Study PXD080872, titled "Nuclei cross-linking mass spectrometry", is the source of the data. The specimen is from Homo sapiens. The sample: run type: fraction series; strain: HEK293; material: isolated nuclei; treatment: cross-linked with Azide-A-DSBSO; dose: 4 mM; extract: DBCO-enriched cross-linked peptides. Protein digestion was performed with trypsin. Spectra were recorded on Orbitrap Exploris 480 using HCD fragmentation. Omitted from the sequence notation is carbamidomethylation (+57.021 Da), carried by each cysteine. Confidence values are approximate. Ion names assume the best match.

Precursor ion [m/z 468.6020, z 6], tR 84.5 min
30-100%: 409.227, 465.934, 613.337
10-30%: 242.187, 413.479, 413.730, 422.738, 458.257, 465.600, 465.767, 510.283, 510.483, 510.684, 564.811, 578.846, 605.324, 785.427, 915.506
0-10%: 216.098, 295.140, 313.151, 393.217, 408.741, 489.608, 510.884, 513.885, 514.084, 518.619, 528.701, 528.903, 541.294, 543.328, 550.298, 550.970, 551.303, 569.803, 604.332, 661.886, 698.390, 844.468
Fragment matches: y(6) = 785.43; y(6)++ = 393.22; y(9)++ +SQK = 564.81; y(10)++ +P = 613.34; y(10)+++ = 409.23; y(12)++ +GL = 698.39; y(12)+++ = 465.93; y(13)+++ +A = 489.61; y(14)+++ +S = 518.62; y(15)+++ +P = 550.97; b(2) +LK = 242.19; b(10)++ = 543.33; b(11)++ +A = 578.85; y(10)-H2O++ = 604.33; b(13)-H2O++ = 661.89; parent-H2O^6 = 465.60; parent-NH3^6 = 465.77; internal SQ = 216.10; internal PSQ-H2O = 295.14; internal PSQ = 313.15; y(15)+++ isotope = 551.30
First choice: LKPPTLIHGQAPSAGLPSQKPKEQQR (prob. 90%)
PTMs: none
Elemental formula: C124H208N38O36
Mass error: +2.5 ppm
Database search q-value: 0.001
From protein: Ran-binding protein 3 (RANBP3, Q9H6Z4)
Position in protein: 144-169
Neutral mass: 2805.568 Da
Order not fixed by the main ion series: L1-K2, P3-Q10, G15-L16, S18-K20, P21-R26